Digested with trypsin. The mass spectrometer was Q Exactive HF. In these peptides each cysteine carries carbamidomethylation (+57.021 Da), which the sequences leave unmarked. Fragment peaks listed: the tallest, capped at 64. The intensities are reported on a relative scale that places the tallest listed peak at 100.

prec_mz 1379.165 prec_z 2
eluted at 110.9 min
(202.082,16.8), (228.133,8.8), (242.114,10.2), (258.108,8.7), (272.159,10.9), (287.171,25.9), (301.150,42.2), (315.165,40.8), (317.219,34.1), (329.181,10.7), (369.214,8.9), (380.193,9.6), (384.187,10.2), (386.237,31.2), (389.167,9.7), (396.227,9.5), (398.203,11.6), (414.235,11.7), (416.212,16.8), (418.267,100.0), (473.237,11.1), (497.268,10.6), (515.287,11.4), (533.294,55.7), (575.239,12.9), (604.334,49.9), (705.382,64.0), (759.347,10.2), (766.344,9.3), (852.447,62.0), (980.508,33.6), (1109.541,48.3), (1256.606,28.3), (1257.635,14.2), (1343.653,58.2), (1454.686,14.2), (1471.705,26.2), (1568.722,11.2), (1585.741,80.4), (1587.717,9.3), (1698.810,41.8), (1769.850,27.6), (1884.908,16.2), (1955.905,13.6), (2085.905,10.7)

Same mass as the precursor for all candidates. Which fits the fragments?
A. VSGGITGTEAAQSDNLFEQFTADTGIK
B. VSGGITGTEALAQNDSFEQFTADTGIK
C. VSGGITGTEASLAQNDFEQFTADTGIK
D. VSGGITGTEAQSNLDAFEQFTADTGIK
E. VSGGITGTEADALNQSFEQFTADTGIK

Best fit: E
Count of matched b and y ions: 14 for A, 15 for B, 14 for C, 14 for D and 19 for E.

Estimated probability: 0.99
Peak assignments: 317.22 y3 | 418.27 y4 | 533.29 y5 | 604.33 y6 | 705.38 y7 | 852.45 y8 | 980.51 y9 | 1109.54 y10 | 1256.61 y11 | 1343.65 y12 | 1471.71 y13 | 1585.74 y14 | 1698.81 y15 | 1769.85 y16 | 1884.91 y17 | 1955.91 y18 | 301.15 b4 | 414.24 b5 | 515.29 b6 | 1454.69 y13-17 | 1568.72 y14-17 | 396.23 b5-18 | 497.27 b6-18 | 386.24 a5 | 202.08 internal-SGG | 228.13 internal-LN | 258.11 internal-EQ | 272.16 internal-GIT | 315.17 internal-SGGI | 329.18 internal-GGIT | 389.17 internal-TGTE